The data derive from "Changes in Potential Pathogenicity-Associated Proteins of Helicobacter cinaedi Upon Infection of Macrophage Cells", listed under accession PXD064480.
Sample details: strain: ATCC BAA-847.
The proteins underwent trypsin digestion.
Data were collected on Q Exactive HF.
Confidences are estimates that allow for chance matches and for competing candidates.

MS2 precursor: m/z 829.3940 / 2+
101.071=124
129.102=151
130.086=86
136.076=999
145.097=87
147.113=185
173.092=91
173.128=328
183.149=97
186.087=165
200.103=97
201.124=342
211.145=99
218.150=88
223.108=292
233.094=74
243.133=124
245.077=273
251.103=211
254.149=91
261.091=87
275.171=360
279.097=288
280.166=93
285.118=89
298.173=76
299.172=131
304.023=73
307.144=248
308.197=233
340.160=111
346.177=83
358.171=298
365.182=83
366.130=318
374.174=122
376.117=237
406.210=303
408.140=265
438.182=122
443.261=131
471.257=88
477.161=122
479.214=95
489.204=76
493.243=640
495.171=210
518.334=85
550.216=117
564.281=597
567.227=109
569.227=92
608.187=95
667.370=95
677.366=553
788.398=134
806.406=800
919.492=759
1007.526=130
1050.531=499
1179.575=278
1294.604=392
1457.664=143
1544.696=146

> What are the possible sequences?
ISYDEMLELASMGAK 0.99

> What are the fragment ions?
- 129.102: y1-H2O
- 130.086: y1-NH3
- 136.076: imm. Y
- 147.113: y1
- 173.128: a2
- 201.124: b2
- 218.150: y2
- 223.108: int(SY-CO)
- 233.094: int(EM-CO)
- 243.133: int(LE)
- 245.077: int(DE)
- 251.103: int(SY)
- 261.091: int(EM)
- 275.171: y3
- 279.097: int(YD)
- 346.177: b3-H2O
- 366.130: int(SYD)
- 374.174: int(EML)
- 376.117: int(DEM)
- 406.210: y4
- 408.140: int(YDE)
- 479.214: b4
- 489.204: int(DEML)
- 493.243: y5
- 495.171: int(SYDE)
- 564.281: y6
- 677.366: y7
- 788.398: y8-H2O
- 806.406: y8
- 919.492: y9
- 1050.531: y10
- 1179.575: y11
- 1294.604: y12
- 1457.664: y13
- 1544.696: y14